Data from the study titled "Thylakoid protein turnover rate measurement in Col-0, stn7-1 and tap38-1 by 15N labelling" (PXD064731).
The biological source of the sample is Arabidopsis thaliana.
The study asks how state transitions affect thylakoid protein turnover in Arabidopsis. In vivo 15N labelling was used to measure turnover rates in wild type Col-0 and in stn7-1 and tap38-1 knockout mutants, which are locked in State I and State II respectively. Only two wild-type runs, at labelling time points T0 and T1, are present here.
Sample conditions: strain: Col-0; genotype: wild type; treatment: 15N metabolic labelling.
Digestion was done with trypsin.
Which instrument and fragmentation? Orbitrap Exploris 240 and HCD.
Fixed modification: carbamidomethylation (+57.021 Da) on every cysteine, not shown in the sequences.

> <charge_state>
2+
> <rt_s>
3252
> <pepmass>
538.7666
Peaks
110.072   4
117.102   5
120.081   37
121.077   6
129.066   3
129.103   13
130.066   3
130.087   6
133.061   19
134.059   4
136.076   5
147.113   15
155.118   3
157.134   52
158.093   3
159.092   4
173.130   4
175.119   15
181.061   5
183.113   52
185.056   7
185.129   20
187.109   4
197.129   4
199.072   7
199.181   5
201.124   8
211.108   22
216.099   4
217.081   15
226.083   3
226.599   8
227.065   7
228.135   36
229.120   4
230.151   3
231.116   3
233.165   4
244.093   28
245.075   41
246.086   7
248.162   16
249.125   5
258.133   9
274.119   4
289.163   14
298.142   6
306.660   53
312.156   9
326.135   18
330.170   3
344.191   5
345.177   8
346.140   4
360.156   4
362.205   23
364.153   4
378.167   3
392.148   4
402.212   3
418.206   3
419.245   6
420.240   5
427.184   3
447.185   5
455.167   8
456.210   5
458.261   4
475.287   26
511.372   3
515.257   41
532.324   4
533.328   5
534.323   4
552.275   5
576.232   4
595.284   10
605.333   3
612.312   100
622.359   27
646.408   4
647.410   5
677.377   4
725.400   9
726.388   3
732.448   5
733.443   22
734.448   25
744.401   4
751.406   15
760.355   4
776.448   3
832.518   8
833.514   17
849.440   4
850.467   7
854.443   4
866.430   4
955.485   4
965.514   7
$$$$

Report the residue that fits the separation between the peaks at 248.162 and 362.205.
Subtraction gives 114.043, which matches the residue mass of asparagine (N) (114.043).

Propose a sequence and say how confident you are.
[-17.0265]-QVDEFLNTK
Confidence: 0.99

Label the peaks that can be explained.
183.113: a2; 120.081: immonium F; 622.359: y5; 475.287: y4; 362.205: y3; 211.108: b2; 326.135: b3; 248.162: y2; 751.406: y6; 147.113: y1; 129.103: y1-H2O; 345.177: y3-NH3; 298.142: a3; 130.087: y1-NH3; 344.191: y3-H2O; 458.261: y4-NH3; 392.148: DEF internal; 866.430: y7; 605.333: y5-NH3; 230.151: y2-H2O

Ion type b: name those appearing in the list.
b2 and b3.

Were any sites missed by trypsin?
No.

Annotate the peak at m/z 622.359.
m/z 622.359 is labelled y5, which refers to the last 5 residues (FLNTK), charge 1+.

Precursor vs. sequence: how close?
Taking 538.7666 as the calculated m/z, the error equals +0.1 ppm.